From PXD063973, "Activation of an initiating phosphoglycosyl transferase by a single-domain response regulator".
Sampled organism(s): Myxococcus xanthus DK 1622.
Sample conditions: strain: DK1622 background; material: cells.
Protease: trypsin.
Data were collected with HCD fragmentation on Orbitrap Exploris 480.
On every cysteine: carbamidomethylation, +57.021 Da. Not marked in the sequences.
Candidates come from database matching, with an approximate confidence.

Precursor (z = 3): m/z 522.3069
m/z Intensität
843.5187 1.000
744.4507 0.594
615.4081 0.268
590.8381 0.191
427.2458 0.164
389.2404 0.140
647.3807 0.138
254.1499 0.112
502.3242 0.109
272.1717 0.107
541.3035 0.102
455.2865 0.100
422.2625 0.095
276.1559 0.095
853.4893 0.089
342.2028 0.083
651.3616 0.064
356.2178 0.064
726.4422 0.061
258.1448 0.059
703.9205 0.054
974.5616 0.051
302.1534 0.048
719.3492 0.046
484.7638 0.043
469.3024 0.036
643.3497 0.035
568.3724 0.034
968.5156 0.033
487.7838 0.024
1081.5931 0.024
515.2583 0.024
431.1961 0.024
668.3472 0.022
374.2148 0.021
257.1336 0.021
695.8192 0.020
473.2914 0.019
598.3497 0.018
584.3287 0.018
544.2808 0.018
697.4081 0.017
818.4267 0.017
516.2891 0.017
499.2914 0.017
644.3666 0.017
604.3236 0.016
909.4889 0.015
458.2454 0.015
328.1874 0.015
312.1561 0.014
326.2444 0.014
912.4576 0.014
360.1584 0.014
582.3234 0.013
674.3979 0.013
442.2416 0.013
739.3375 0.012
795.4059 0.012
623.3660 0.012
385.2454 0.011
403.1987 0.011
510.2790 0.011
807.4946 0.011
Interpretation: GTLLVLDPLKNEPR (very high)
PTMs: none | Mass error: +0.3 ppm | Backbone bonds with an ion: 8 of 13 | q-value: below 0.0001 | Protein: Outer membrane lipoprotein carrier protein LolA (lolA, Q1DC93) | Location: 141-154 | Organism: Myxococcus xanthus | Measured neutral mass: 1563.899 Da | Order not shown by the fragments: G1-T2, P8-L9, N11-E12, P13-R14
Assignments: y10 2+ 590.8381, y7 2+ 427.2458, b12 2+ 647.3807, b3-H2O 254.1499, y2 272.1717, y9 2+ 541.3035, y7 853.4893, y12 2+ 703.9205, y8 2+ 484.7638, y5 643.3497, y8 968.5156, y9 1081.5931, y4 515.2583, internal VLD 328.1874, internal LLV 326.2444, y10-NH3 2+ 582.3234, b4 385.2454
Likely co-fragmented peptide: AMVELLIEK/2 at m/z 523.30, with y2 276.1559, b3 302.1534, y3 389.2404, b4 431.1961, y4 502.3242, b5 544.2808, y5 615.4081, y6 744.4507, y7 843.5187, y8 974.5616